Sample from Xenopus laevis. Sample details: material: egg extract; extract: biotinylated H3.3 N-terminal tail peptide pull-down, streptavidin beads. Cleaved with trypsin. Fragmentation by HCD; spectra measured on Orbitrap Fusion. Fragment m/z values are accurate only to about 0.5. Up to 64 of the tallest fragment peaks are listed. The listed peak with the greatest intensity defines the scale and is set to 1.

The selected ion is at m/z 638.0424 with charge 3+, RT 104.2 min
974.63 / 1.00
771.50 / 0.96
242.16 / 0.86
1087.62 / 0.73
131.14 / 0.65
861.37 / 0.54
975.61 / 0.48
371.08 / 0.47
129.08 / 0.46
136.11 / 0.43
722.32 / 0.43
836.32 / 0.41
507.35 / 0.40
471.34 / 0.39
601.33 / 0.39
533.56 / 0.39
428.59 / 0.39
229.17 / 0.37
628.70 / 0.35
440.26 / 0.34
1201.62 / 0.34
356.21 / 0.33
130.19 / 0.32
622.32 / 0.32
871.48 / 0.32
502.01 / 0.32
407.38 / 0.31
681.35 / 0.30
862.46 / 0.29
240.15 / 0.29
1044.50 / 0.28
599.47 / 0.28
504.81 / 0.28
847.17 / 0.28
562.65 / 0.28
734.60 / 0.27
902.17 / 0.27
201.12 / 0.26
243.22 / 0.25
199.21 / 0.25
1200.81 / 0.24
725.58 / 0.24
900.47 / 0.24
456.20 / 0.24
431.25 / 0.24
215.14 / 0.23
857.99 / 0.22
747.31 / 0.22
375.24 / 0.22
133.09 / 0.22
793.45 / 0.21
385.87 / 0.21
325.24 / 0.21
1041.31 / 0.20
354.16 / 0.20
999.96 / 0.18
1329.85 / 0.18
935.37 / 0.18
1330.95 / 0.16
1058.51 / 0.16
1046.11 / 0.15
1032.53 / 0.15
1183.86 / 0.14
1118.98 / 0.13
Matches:
#1 LQEVIEILLSLEKQTR	high
PTMs: none; Calculated mass: 1911.1041 Da; Error: +0.7 ppm; Cleavages seen: 9 of 15; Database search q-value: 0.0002
Interpreted peaks:
242.16	b2
354.16	b3-NH3
371.08	b3
431.25	y7++
601.33	y10++
722.32	y12++
771.50	y13++
836.32	y14++
861.37	y7
862.46	y7 13C
900.47	y15++
974.63	y8
975.61	y8 13C
1087.62	y9
1200.81	y10
1329.85	y11
1330.95	y11 13C